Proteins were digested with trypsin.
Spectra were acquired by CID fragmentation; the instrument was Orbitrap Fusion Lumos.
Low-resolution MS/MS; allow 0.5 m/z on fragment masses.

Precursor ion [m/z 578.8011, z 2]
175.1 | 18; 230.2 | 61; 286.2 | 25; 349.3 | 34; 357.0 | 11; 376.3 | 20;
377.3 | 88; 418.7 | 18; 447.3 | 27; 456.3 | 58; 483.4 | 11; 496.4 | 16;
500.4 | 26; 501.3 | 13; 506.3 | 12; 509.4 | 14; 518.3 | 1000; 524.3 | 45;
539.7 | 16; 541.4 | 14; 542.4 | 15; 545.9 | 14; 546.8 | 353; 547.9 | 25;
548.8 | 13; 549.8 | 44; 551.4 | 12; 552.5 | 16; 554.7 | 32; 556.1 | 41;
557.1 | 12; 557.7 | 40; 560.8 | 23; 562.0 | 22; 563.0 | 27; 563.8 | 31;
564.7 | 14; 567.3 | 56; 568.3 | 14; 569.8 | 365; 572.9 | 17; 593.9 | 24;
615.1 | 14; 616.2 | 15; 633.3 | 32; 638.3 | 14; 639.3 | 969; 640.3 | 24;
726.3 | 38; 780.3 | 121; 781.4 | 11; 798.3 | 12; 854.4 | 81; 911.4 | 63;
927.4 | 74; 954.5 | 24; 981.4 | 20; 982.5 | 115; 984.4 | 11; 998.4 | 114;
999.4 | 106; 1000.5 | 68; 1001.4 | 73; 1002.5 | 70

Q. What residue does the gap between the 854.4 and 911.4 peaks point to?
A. The spacing comes out at 57.0. That corresponds to glycine (G), residue mass 57.0.

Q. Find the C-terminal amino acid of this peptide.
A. R, arginine.

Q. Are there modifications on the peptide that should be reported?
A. Yes, a TMT 6/10/11-plex tag on the N-terminus.

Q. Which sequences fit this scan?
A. [TMT6plex]-FFDSQGAR - very high

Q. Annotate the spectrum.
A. 518.3 [y5] | 633.3 [y6] | 780.3 [y7] | 377.3 [b1] | 524.3 [b2] | 639.3 [b3] | 726.3 [b4] | 854.4 [b5] | 911.4 [b6] | 982.5 [b7] | 286.2 [y3-17] | 500.4 [y5-18] | 349.3 [a1] | 954.5 [a7] | 569.8 [prec-18^2] | 640.3 [b3 iso1] | 781.4 [y7 iso1]

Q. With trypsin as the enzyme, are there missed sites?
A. The peptide contains none.